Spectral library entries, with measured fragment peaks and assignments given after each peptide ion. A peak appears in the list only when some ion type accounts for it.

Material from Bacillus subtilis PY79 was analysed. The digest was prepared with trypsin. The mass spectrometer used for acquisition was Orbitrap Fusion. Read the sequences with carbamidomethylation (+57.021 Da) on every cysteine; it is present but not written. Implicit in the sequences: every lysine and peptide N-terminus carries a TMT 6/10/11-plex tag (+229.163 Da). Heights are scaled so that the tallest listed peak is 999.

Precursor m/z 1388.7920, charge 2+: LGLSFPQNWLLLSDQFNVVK
230.171 841 tag ion
315.261 226 a1
331.125 141 internal-SDQ
340.162 173 internal-PQN
343.255 326 b1
376.277 668 y1
400.277 592 b2
475.346 367 y2
485.366 348 a3
513.361 680 b3
572.398 241 a4
574.414 176 y3
582.383 321 b4-H2O
600.395 999 b4
688.459 210 y4
719.469 437 a5
729.449 214 b5-H2O
747.464 840 b5
835.526 234 y5
Estimated confidence: 99%

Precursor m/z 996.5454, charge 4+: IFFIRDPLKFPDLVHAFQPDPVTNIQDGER
110.072 138 immonium H
120.081 17 immonium F
175.119 35 y1
181.109 14 internal-HA-CO
209.104 30 internal-HA
230.171 67 tag ion
315.261 18 a1
343.255 26 b1
361.184 193 y3
476.212 35 y4
490.326 15 b2
637.397 17 b3
927.552 37 internal-PLKFPD
932.448 55 y8
1004.583 23 b6-NH3
1021.609 175 b6
1128.568 255 y10
1340.646 79 y12
1589.007 55 b9
1736.074 46 b10
1948.153 999 b12
2061.236 415 b13
2132.313 156 a14
2160.305 446 b14
2269.374 120 a15
2297.357 318 b15
2368.404 126 b16
Estimated confidence: 99%

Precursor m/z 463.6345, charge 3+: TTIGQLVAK
186.087 56 internal-GQ
230.171 375 tag ion
331.219 73 b1
376.277 509 y1
414.256 51 b2-H2O
432.267 307 b2
447.314 999 y2
517.356 106 a3
527.339 46 b3-H2O
545.350 240 b3
546.383 320 y3
602.373 378 b4
659.467 63 y4
702.437 276 a5
730.432 690 b5
815.522 38 a6
843.516 104 b6
Estimated confidence: 99%